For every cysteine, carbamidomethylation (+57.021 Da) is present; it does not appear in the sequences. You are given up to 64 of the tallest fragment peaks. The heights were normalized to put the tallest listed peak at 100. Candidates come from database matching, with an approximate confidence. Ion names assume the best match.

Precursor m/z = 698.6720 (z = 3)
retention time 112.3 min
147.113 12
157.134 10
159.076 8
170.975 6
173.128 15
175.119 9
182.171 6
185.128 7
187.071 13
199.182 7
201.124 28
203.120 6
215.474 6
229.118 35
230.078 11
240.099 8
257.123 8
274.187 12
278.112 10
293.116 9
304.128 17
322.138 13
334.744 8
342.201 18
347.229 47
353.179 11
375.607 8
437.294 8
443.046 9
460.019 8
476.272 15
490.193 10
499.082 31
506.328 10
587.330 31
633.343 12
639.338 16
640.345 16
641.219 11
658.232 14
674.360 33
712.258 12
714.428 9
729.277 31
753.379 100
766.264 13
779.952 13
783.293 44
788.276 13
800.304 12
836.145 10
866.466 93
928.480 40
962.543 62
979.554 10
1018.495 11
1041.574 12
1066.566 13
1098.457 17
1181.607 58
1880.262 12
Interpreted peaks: y1 147.113; y3 347.229; y4 476.272; y5 639.338; y6 753.379; y7 866.466; y8 979.554; y9 1066.566; y10 1181.607; b2 187.071; b7 658.232; b8 729.277; b9 800.304; y12-18^2 674.360; b7-17 641.219; b8-17 712.258; b9-17 783.293; a2 159.076; internal-AI-28 157.134; internal-SL-28 173.128; internal-AI 185.128; internal-SL 201.124; internal-ID 229.118; internal-DN 230.078; internal-NAA 257.123; internal-NY 278.112
Plausible peptides:
- ADNDAGNAAIDSLLNYETVK 99%
Modifications: none; Precursor mass error: +1.4 ppm; Bonds covered: 13 of 19; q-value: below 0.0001; Measured neutral mass: 2092.994 Da

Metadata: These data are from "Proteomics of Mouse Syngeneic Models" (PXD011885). Sample source (organism): Mus musculus. Sample details: strain: LLCsr; tumor type: lung cancer; extract: membrane-enriched fraction. The protein sample was treated with trypsin for digestion. MS2 spectra: HCD, acquired on Q Exactive.